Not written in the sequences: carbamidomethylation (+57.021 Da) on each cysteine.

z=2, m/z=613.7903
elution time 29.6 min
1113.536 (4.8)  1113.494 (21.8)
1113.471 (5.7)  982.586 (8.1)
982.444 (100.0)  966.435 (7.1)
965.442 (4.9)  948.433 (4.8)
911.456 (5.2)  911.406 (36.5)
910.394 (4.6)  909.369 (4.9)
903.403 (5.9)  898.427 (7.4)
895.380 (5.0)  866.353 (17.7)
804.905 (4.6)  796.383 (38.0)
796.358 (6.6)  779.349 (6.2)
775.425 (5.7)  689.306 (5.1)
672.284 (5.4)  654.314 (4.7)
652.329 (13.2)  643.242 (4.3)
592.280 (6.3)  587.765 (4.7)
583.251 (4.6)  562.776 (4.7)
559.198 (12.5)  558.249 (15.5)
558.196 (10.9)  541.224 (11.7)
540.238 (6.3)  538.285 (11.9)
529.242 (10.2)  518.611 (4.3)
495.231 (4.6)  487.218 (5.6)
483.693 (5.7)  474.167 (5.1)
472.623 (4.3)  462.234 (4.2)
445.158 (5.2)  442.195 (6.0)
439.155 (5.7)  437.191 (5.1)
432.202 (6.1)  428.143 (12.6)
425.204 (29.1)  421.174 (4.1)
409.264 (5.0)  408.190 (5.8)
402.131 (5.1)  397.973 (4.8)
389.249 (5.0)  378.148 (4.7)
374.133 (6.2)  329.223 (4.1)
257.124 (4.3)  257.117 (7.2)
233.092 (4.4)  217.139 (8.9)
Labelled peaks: 217.139 a2, 374.133 int DSGN, 425.204 y3, 538.285 y4, 652.329 y5, 779.349 y7-17, 796.383 y7, 911.406 y8, 965.442 b9, 982.444 y9, 1113.494 y10
Candidates, best first:
#1 IMADSGNIYDK, very high
Modifications: none
Formula: C52H83N13O19S
Precursor error: +0.9 ppm
Intensity explained: 45%
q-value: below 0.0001
Order not shown by the fragments: S5-G6, D10-K11

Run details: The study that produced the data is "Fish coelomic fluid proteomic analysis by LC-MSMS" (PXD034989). The protease used was trypsin. The data come from timsTOF Pro.